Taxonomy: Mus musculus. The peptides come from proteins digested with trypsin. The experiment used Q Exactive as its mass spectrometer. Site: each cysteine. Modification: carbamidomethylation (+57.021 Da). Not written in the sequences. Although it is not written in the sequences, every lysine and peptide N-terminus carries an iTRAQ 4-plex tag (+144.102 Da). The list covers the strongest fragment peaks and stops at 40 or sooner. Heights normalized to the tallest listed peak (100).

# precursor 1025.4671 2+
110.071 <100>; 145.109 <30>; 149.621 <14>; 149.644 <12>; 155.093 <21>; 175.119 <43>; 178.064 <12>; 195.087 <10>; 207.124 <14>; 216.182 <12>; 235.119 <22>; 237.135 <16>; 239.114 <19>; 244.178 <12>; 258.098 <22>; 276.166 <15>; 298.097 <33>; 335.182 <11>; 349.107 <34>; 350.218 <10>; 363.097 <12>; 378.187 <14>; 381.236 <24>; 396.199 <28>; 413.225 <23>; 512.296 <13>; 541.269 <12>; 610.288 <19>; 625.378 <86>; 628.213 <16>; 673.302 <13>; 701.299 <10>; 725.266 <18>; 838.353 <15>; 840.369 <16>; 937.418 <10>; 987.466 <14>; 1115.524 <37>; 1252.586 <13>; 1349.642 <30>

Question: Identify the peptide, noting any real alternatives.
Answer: VHCCPHGASCDLVHTR
Probability correct: 0.99
Also possible: none

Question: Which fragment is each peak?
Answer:
mz,ion
110.071,H immonium
145.109,whole tag
175.119,y1
195.087,int(HG)
207.124,int(PH-CO)
216.182,a1
235.119,int(PH)
237.135,int(VH)
239.114,int(HT)
244.178,b1
276.166,y2
298.097,int(HC)
350.218,int(LVH)
363.097,int(SCD)
381.236,b2
396.199,y3-NH3
413.225,y3
512.296,y4
541.269,b3
625.378,y5
673.302,a4
701.299,b4
987.466,y8
1115.524,y10
1252.586,y11
1349.642,y12

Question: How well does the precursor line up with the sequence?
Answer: Theoretical m/z = 1025.4679, thus error = -0.8 ppm.

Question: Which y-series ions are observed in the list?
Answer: y1, y2, y3, y4, y5, y8, y10, y11 and y12.

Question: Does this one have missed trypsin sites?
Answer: None were missed.

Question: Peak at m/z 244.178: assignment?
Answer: The peak at m/z 244.178 is assigned to b1, which represents the first residue (V), charge 1+.